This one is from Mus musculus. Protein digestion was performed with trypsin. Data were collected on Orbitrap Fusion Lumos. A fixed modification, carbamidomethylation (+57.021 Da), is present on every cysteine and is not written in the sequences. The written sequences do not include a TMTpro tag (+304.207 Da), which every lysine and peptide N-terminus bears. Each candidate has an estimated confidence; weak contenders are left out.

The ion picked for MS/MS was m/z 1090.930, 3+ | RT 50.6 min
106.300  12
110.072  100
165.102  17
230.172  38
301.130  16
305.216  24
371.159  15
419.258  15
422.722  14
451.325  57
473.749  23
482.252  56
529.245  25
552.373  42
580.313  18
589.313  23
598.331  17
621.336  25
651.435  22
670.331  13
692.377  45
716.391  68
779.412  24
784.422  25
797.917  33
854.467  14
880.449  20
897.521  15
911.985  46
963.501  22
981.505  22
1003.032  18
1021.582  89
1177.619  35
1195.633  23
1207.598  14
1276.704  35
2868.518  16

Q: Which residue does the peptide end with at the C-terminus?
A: It is lysine (K).

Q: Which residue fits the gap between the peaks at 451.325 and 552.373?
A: Here the gap is 101.048, a match for threonine (T) with its residue mass of 101.048.

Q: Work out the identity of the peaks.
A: 110.072 [immonium H], 301.130 [internal HY], 305.216 [tag ion], 371.159 [internal PSGE], 419.258 [b1], 451.325 [y1], 529.245 [internal HYLD], 552.373 [y2], 621.336 [b3], 651.435 [y3], 692.377 [b4], 716.391 [b11++], 779.412 [b5], 797.917 [b12++], 854.467 [b13++], 880.449 [b6], 911.985 [b14++], 963.501 [b7-H2O], 981.505 [b7], 1003.032 [b16-H2O++], 1021.582 [y7], 1177.619 [b9-H2O], 1195.633 [b9], 1276.704 [b10-H2O]

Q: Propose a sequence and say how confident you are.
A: NMAASTTITVHYLDLSLNPSGEVTK, very strong

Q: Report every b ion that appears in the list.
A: b1, b3, b4, b5, b6, b7, b9, b11, b12, b13 and b14.

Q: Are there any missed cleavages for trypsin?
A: Zero missed sites.

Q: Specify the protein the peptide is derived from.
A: CD166 antigen (Alcam, Q61490), residues 320 to 344.